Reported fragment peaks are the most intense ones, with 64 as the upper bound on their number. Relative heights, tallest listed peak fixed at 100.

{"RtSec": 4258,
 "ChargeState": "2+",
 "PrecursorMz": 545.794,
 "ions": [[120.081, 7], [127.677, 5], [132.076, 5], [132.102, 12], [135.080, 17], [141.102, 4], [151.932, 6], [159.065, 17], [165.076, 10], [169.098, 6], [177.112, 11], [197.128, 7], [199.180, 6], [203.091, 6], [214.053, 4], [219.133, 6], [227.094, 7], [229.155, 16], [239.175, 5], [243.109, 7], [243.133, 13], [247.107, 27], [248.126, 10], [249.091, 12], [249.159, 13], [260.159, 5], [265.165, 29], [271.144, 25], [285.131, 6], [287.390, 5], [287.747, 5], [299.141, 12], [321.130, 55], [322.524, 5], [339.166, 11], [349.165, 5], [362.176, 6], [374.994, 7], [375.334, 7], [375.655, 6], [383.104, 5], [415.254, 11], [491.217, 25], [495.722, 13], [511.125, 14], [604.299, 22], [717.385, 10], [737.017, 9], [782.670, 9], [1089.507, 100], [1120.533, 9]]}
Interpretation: TM[Oxidation]LELLNQL - fairly confident or TM[Oxidation]LELINQL - doubtful
The I/L forms fit the peaks equally well.
Modifications: oxidation on M2
Elemental formula: C47H83N11O16S
Theoretical neutral mass: 1089.5740 Da
Intensity explained: 16%
Measured neutral mass: 1089.573 Da
Residues the ladder does not order: T1-M2
Peak annotations, assuming the first: 491.217 = b4; 604.299 = b5; 243.133 = y2-NH3; 249.091 = b2; 132.102 = y1; 717.385 = b6; 362.176 = b3; 260.159 = y2

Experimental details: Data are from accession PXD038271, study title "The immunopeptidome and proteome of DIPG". Organism: Homo sapiens. Recorded for this sample: strain: SU-DIPG43; material: cultured cells; health: diffuse intrinsic pontine glioma; medium: tumor stem medium; extract: HLA-A2 peptide pull-down (BB7.2); method: Q Exactive Plus, nanoLC-MS/MS DDA. These are peptides measured without any protease digest.